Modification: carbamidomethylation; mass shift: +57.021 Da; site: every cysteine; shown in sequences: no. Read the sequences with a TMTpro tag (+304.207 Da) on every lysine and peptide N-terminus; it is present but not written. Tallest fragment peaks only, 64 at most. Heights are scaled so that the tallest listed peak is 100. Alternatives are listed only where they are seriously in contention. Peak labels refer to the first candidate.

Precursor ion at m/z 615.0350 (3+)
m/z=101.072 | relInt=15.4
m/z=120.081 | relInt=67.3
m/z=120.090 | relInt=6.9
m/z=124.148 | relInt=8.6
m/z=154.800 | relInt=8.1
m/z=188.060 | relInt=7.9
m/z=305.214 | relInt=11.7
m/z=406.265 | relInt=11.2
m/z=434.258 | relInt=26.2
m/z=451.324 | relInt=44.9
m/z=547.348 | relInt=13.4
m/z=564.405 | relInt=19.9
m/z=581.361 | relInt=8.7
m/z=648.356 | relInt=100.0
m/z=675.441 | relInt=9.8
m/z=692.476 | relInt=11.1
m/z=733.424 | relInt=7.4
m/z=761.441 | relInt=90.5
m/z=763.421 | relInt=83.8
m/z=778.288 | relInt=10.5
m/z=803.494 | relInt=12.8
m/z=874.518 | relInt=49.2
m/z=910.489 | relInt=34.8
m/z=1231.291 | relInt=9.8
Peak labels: 451.32 = y1 +K, 564.41 = y2 +L, 692.48 = y3 +Q, 434.26 = b1 +E, 547.35 = b2 +L, 763.42 = b4 +TD, 910.49 = b5 +F, 675.44 = y3-NH3, 803.49 = y4-NH3, 406.27 = a1, 101.07 = imm(Q), 120.08 = imm(F), 305.21 = cleaved tag
Best hit: ELTDFLQQLK - 99%
Molecular formula: C72[13C]14H141N15[15N]4O24
Calculated monoisotopic mass: 1842.0748 Da
Precursor mass error: +4.5 ppm
Explained intensity: 54%
Bond coverage: 7 of 9
Source protein: E3 ubiquitin-protein ligase DZIP3 (Dzip3, Q7TPV2)
Location: 1054-1063
Taxon: Mus musculus
Measured neutral mass: 1842.083 Da

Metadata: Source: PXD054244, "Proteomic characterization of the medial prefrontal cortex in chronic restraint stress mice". The sample was taken from Mus musculus. Recorded for this sample: material: medial prefrontal cortex. Cleaved with trypsin. Data acquired on Orbitrap Fusion Lumos.